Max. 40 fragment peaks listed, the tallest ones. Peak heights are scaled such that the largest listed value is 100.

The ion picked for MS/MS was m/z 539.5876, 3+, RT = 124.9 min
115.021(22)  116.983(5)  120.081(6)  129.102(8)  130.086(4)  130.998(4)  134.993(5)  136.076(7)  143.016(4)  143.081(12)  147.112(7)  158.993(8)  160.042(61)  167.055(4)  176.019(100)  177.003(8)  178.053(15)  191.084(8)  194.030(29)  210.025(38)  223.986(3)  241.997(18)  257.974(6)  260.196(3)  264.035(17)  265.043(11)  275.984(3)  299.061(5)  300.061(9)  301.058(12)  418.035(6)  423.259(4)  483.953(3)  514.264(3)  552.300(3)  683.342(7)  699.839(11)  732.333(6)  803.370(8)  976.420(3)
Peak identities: {"y1-H2O": 129.10, "y1-NH3": 130.09, "imm Y": 136.08, "y1": 147.11, "a2": 191.08, "y2": 260.20, "y3": 423.26, "y4": 552.30, "y5": 683.34, "y11++": 699.84, "b6": 732.33, "b7": 803.37}
Candidate peptides:
* SMLREDAMMEYLK (90%)
Modifications: none
Calculated mass: 1615.7408 Da
Precursor mass error: +0.1 ppm
Intensity explained: 15%
Bond coverage: 8 of 12
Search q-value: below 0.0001
Observed mass: 1615.741 Da
Residues whose order the peaks leave open: S1-M2, L3-D6

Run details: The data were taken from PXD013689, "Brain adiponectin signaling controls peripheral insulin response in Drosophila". The origin of the sample is Drosophila melanogaster. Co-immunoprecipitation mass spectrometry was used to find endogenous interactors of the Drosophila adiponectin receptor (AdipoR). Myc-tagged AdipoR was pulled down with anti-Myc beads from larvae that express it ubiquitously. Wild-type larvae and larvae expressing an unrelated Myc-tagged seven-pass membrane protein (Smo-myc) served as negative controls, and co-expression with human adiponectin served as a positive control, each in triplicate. Anti-Myc µMACS immunoprecipitation from whole larval lysate, SDS elution, trypsin digestion, nanoLC-MS/MS on EASY-nLC 1000 with Q Exactive Plus; Mascot/Proline identification, spectral-count quantification with an edgeR negative-binomial test. Sample details: material: whole larvae lysate; extract: anti-Myc immunoprecipitation. Proteins were digested with trypsin.